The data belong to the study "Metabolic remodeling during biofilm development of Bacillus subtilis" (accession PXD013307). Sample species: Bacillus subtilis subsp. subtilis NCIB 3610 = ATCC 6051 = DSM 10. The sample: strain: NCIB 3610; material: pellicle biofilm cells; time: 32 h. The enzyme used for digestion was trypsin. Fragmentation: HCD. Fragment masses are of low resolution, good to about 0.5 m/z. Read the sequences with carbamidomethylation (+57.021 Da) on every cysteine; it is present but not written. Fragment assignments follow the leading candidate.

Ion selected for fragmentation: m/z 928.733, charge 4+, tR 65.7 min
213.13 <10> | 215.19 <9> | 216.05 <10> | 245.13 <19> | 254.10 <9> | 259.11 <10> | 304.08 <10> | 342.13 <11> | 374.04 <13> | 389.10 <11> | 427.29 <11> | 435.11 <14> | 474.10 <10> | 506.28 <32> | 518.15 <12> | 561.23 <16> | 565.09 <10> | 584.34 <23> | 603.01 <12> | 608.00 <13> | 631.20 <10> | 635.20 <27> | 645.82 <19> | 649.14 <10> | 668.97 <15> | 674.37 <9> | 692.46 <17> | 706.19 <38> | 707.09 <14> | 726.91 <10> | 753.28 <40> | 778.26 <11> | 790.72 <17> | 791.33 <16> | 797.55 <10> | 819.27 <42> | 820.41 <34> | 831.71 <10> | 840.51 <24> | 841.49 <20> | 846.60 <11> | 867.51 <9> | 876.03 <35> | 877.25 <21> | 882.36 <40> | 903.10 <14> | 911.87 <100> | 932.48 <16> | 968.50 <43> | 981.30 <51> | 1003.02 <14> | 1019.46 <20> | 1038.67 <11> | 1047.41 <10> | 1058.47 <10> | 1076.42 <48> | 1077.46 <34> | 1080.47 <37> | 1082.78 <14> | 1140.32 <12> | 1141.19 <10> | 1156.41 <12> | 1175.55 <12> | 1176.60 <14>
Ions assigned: 304.08: y2 +ER | 435.11: y3 +M | 506.28: y4 +A | 635.20: y5 +E | 706.19: y6 +A | 819.27: y7 +I | 932.48: y8 +L | 1019.46: y9 +S | 1076.42: y10 +G | 1175.55: y11 +V | 981.30: y19^2+ | 726.91: b13^2+ | 840.51: b15^2+ +QV | 876.03: b16^2+ +A | 911.87: b17^2+ +A | 968.50: b18^2+ +I | 1082.78: b21^2+ +SAA | 1140.32: b22^2+ +D | 1058.47: y10-18 | 707.09: y6 isotope | 1077.46: y10 isotope
Plausible peptides: {"EISKPIEGK(+70.04)ESIAQVAAISAADEEVGSLIAEAMER": "20%", "EISK(+70.04)PIEGKESIAQVAAISAADEEVGSLIAEAMER": "15%"}
Neutral mass: 3710.903 Da